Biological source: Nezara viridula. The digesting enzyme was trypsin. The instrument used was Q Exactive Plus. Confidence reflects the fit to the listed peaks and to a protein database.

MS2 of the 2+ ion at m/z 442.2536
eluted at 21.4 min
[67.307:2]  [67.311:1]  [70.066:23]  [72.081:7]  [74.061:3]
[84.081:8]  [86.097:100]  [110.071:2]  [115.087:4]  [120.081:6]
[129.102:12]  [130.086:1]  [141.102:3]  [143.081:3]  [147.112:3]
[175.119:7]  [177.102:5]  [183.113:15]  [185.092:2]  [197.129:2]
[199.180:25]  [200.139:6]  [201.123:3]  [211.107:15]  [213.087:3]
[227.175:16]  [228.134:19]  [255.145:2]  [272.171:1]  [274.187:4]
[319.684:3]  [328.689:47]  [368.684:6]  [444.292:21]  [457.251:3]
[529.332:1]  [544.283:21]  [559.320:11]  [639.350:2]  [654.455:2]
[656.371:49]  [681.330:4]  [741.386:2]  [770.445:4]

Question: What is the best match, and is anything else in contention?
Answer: LNPDGIVR
Certainty: 0.98

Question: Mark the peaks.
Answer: immonium L/I (86.10); y6 (656.37); y6 2+ (328.69); immonium P (70.07); y4 (444.29); b2 (228.13); b2-NH3 (211.11); y5 (559.32); immonium V (72.08); y1 (175.12); a2 (200.14); y2 (274.19); y6-H2O 2+ (319.68); internal PD (213.09); y6-NH3 (639.35); internal PD-CO (185.09)

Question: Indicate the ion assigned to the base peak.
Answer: m/z 86.097 is assigned as immonium L/I, that is, the immonium ion of leucine or isoleucine.

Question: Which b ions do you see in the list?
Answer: b2.

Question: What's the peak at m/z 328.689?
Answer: The peak at m/z 328.689 belongs to y6 2+, i.e. the last 6 residues (PDGIVR), charge 2+.